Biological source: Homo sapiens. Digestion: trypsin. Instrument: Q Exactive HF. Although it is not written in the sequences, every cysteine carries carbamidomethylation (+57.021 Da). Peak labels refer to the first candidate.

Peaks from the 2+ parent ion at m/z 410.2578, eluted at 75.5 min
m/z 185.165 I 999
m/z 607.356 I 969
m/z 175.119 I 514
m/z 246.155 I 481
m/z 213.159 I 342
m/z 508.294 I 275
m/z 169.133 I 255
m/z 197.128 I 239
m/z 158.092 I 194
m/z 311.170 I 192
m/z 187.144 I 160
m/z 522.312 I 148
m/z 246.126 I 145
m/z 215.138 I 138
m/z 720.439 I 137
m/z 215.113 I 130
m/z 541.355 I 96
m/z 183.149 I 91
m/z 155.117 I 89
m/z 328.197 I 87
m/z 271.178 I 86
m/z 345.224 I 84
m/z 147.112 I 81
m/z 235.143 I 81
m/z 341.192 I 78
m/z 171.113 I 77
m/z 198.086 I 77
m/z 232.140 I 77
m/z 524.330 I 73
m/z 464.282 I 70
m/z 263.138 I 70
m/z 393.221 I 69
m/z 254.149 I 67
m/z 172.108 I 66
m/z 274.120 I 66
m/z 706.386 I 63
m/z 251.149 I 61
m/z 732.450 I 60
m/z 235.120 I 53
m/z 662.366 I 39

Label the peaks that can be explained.
175.119: y1, 232.140: y2, 345.224: y3, 607.356: y5, 720.439: y6, 213.159: b2, 158.092: y1-NH3, 215.113: y2-NH3, 328.197: y3-NH3, 185.165: a2, 171.113: int(LG), 235.143: int(VY-CO), 263.138: int(VY)

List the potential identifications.
VIVYLGR (almost certain)

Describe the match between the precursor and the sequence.
The theoretical value, m/z 410.2580, yields a relative error of -0.5 ppm.